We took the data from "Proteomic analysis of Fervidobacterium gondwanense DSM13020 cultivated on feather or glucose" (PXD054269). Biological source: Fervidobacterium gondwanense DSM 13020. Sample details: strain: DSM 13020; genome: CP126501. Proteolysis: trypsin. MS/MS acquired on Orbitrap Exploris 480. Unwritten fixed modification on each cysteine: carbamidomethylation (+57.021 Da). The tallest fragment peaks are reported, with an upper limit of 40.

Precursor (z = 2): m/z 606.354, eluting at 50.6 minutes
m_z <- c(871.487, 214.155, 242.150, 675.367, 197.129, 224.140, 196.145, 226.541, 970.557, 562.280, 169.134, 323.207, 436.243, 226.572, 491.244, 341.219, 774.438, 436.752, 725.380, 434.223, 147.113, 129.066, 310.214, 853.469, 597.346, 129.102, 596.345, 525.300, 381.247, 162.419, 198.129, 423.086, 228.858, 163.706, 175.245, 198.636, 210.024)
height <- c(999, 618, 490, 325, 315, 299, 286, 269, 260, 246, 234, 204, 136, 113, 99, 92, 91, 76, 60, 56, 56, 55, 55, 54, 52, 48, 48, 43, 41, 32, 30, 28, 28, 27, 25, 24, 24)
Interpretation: QIVPVLAGSAEK
Estimated confidence: 99%
Modified residues: none; Theoretical neutral mass: 1210.6921 Da; Cleavages seen: 8 of 11; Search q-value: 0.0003; Protein's organism: Fervidobacterium gondwanense; Observed mass: 1210.693 Da; Order taken from the database: Q1-I2, S9-E11
Fragment assignments:
* 871.487 = y9
* 214.155 = a2
* 242.150 = b2
* 675.367 = y7
* 197.129 = int. VP
* 224.140 = b2-18
* 970.557 = y10
* 562.280 = y6
* 169.134 = int. VP-28
* 323.207 = b3-18
* 436.243 = y9(2+)
* 491.244 = y5
* 341.219 = b3
* 774.438 = y8
* 434.223 = y4
* 147.113 = y1
* 129.066 = int. AG
* 310.214 = int. IVP
* 853.469 = y9-18
* 597.346 = precursor-18(2+)
* 129.102 = y1-18
* 525.300 = int. PVLAGS
* 381.247 = int. PVLA